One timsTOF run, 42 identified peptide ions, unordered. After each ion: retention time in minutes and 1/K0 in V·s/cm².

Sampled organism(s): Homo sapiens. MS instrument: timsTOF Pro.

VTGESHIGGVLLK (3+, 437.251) RT 39.6 min; 1/K0 = 0.821
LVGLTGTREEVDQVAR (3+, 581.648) RT 46.5 min; 1/K0 = 0.850
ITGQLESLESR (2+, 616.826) RT 41.1 min; 1/K0 = 0.942
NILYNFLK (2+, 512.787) RT 71.9 min; 1/K0 = 0.865
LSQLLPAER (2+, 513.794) RT 42.4 min; 1/K0 = 0.860
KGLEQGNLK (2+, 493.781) RT 12.0 min; 1/K0 = 0.830
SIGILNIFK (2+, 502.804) RT 83.0 min; 1/K0 = 0.840
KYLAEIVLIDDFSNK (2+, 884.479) RT 77.9 min; 1/K0 = 1.151
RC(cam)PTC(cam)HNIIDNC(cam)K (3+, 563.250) RT 18.7 min; 1/K0 = 0.856
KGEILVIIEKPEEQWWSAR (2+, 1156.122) RT 75.6 min; 1/K0 = 1.344
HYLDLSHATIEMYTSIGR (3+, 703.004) RT 71.1 min; 1/K0 = 0.920
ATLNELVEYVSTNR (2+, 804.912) RT 77.0 min; 1/K0 = 1.066
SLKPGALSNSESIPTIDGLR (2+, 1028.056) RT 61.7 min; 1/K0 = 1.211
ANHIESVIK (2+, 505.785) RT 23.8 min; 1/K0 = 0.868
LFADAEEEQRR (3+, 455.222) RT 27.6 min; 1/K0 = 0.785
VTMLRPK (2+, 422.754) RT 19.6 min; 1/K0 = 0.796
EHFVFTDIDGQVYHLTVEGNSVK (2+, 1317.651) RT 74.4 min; 1/K0 = 1.348
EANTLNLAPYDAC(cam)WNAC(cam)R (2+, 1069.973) RT 68.0 min; 1/K0 = 1.194
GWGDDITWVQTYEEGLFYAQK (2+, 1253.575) RT 102.8 min; 1/K0 = 1.286
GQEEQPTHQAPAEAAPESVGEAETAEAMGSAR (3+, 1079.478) RT 48.8 min; 1/K0 = 1.095
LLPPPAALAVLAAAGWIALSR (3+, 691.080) RT 114.7 min; 1/K0 = 1.053
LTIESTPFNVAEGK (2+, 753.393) RT 62.3 min; 1/K0 = 1.020
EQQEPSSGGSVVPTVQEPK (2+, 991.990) RT 42.5 min; 1/K0 = 1.144
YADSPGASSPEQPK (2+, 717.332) RT 24.1 min; 1/K0 = 0.968
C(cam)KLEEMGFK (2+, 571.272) RT 34.7 min; 1/K0 = 0.896
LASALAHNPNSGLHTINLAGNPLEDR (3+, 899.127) RT 59.7 min; 1/K0 = 1.052
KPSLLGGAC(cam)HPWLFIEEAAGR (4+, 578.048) RT 76.8 min; 1/K0 = 0.887
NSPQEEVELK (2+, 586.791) RT 31.7 min; 1/K0 = 0.927
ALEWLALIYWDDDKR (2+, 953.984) RT 98.7 min; 1/K0 = 1.228
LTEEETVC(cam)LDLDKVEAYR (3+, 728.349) RT 68.1 min; 1/K0 = 0.926
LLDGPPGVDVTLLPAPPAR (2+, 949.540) RT 84.5 min; 1/K0 = 1.156
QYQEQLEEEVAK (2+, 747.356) RT 41.7 min; 1/K0 = 1.052
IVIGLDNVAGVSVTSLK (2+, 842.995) RT 81.2 min; 1/K0 = 1.112
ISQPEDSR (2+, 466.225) RT 14.4 min; 1/K0 = 0.807
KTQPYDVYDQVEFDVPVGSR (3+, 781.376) RT 67.5 min; 1/K0 = 0.913
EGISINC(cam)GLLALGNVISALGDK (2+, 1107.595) RT 109.3 min; 1/K0 = 1.262
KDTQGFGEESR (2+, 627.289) RT 13.8 min; 1/K0 = 0.905
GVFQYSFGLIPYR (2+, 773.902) RT 88.0 min; 1/K0 = 1.057
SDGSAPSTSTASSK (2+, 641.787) RT 9.3 min; 1/K0 = 0.903
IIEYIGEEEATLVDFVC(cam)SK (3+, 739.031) RT 99.8 min; 1/K0 = 1.012
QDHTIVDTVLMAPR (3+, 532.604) RT 61.3 min; 1/K0 = 0.842
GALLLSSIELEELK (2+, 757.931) RT 85.9 min; 1/K0 = 1.072